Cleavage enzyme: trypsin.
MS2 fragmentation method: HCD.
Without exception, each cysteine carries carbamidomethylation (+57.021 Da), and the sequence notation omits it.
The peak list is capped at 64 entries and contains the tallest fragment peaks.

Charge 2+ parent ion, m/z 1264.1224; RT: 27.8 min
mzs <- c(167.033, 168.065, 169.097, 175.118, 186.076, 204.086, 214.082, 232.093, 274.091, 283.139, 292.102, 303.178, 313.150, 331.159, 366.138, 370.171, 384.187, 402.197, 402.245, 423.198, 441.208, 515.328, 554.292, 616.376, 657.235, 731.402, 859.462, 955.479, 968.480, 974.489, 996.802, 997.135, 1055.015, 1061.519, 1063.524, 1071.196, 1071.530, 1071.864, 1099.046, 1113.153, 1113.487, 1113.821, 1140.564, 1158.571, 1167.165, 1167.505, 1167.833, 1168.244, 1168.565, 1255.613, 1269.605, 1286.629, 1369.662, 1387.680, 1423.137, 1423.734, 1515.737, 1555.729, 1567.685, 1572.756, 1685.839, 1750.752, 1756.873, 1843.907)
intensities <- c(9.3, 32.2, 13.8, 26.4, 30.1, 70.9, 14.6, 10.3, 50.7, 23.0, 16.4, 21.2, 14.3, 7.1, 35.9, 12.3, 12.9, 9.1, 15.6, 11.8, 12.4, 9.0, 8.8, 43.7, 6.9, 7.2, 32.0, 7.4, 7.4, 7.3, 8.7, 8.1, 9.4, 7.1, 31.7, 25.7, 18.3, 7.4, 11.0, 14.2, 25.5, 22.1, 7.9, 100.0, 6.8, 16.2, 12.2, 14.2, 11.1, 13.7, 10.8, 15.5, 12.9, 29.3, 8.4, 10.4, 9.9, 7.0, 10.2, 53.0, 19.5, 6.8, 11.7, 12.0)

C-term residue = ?
The residue is arginine (R).

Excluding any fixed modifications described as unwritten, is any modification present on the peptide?
Nope.

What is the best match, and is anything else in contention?
SGSVAPANSALGQTQPSDQDTLVQR 99%

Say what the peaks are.
169.097 int AP
175.118 y1
214.082 b3-H2O
232.093 b3
283.139 int PAN
303.178 y2
313.150 b4-H2O
331.159 b4
370.171 int PANS
384.187 b5-H2O
402.197 b5
402.245 y3
441.208 int PANSA
515.328 y4
554.292 int PANSAL
616.376 y5
731.402 y6
859.462 y7
955.479 b11
974.489 y8
1055.015 y20-NH3 2+
1061.519 y9
1063.524 y20 2+
1099.046 y21 2+
1140.564 b13
1158.571 y10
1255.613 precursor-NH3 2+
1269.605 y11-NH3
1286.629 y11
1369.662 b15
1387.680 y12
1515.737 y13
1555.729 y14-NH3
1572.756 y14
1685.839 y15
1756.873 y16
1843.907 y17

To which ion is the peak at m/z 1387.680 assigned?
The annotation at m/z 1387.680 is y12, which stands for the last 12 residues (TQPSDQDTLVQR), charge 1+.